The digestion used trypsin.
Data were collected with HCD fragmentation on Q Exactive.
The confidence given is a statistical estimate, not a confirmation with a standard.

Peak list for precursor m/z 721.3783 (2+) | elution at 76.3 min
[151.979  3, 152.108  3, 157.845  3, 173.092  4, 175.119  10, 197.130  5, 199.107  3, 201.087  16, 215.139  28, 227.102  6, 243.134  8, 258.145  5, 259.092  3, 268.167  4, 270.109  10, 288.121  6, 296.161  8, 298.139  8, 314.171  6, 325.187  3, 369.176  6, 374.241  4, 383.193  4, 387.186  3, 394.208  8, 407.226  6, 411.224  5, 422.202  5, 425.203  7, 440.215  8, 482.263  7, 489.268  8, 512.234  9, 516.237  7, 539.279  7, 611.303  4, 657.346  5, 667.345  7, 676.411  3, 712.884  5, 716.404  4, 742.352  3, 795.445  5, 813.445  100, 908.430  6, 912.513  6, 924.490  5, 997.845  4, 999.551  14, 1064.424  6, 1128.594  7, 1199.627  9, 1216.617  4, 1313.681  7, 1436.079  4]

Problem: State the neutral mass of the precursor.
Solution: The neutral mass is 1440.742 Da, from (m/z − 1.00728) × 2.

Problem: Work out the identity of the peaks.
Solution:
y(3)	374.241
y(4)	489.268
y(7)	716.404
y(8)	813.445
y(8) 2+	407.226
y(9)	912.513
y(10)	999.551
y(11)	1128.594
y(12)	1199.627
b(2)	243.134
b(3)	314.171
y(2)-NH3	258.145
y(8)-H2O	795.445
b(3)-H2O	296.161
b(4)-H2O	425.203
b(5)-H2O	512.234
b(6)-H2O	611.303
a(2)	215.139
internal AE-CO	173.092
internal VP	197.130
internal AE	201.087
internal AES-H2O	270.109
internal AES	288.121
internal VPGA	325.187
internal AESV	387.186
internal PGAVD	440.215
internal PGAVDV	539.279

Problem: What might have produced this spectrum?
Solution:
1. EIAESVPGAVDVQK, very strong

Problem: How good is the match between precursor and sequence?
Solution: The theoretical value, m/z 721.3803, yields a relative error of -2.8 ppm.

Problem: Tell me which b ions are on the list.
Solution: b2 and b3.